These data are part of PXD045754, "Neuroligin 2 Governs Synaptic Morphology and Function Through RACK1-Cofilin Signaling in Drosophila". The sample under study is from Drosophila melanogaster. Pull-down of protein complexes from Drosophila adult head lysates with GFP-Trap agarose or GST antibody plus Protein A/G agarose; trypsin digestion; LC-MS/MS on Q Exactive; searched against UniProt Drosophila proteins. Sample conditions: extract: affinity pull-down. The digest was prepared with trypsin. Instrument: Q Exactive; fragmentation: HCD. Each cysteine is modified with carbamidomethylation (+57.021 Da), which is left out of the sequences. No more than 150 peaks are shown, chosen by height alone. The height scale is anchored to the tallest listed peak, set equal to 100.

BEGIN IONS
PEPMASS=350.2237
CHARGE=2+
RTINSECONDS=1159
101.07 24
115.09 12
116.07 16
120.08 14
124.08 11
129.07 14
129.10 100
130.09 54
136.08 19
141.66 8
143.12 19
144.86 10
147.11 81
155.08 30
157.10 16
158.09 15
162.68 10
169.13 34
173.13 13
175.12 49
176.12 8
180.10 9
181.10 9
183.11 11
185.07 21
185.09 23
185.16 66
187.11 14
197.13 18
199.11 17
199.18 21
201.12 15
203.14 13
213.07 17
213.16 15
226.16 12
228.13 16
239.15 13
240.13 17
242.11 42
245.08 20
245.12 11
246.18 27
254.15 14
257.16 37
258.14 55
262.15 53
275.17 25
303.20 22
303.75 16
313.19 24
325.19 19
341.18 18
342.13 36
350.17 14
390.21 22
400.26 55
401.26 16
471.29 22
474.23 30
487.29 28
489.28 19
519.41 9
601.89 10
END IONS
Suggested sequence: IVSPGVK
Certainty: probable
Calculated mass: 698.4327 Da
Matched intensity: 35%
Bond coverage: 5 of 6
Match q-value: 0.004
Taxon: Drosophila melanogaster
Neutral mass: 698.433 Da
Ion assignments:
| m/z | ion |
|---|---|
| 129.10 | y1-H2O |
| 130.09 | y1-NH3 |
| 147.11 | y1 |
| 185.16 | a2 |
| 213.16 | b2 |
| 242.11 | int SPG |
| 246.18 | y2 |
| 254.15 | int PGV |
| 303.20 | y3 |
| 341.18 | int VSPG |
| 400.26 | y4 |
| 401.26 | y4 13C |
| 487.29 | y5 |